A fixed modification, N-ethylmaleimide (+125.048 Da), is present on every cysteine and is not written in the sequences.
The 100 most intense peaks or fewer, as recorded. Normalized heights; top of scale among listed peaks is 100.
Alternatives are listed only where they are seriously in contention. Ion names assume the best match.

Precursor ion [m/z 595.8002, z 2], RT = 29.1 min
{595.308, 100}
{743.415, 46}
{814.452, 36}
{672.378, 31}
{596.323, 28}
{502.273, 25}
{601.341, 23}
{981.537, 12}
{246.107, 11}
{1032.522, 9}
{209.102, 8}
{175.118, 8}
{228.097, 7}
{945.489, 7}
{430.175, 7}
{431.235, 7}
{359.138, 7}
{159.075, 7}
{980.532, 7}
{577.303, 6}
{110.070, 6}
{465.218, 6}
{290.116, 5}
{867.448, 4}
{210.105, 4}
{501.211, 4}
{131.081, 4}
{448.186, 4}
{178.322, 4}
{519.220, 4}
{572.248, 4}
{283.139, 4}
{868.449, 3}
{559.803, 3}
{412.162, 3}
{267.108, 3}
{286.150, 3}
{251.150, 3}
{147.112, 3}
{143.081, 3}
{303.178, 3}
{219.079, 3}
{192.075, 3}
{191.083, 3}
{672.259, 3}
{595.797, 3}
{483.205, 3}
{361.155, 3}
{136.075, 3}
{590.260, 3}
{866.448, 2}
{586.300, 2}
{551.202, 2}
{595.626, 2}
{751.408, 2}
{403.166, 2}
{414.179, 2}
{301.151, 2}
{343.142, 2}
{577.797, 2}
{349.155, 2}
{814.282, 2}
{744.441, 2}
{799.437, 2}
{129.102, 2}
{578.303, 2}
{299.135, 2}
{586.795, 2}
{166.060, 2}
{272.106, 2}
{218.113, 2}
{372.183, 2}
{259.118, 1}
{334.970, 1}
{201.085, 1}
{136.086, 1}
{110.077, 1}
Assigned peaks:
175.118  y1 +R
303.178  y2 +Q
431.235  y3 +Q
502.273  y4 +A
601.341  y5 +V
672.378  y6 +A
743.415  y7 +A
814.452  y8 +A
945.489  y9 +M
1032.522  y10 +S
159.075  b2 +SA
246.107  b3 +S
448.186  b5 +MA
519.220  b6 +A
590.260  b7 +A
286.150  y2-NH3
228.097  b3-H2O
359.138  b4-H2O
430.175  b5-H2O
501.211  b6-H2O
572.248  b7-H2O
131.081  a2
218.113  a3
586.795  parent-H2O^2+
595.797  parent^2+
143.081  AA internal
191.083  SM-CO internal
219.079  SM internal
272.106  ASM-H2O internal
290.116  ASM internal
361.155  ASMA internal
Best candidate: SASMAAAVAQQR (very high, 99%)
Calculated mass: 1189.5874 Da
Bond coverage: 10 of 11
Cleavage: one end was not made by the enzyme
Order not fixed by the main ion series: S1-A2

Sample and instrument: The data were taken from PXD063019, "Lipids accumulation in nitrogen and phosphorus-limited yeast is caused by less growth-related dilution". Organisms in this study: Yarrowia lipolytica and Rhodotorula toruloides. Proteins were proteolysed with trypsin. Peptides were fragmented with HCD.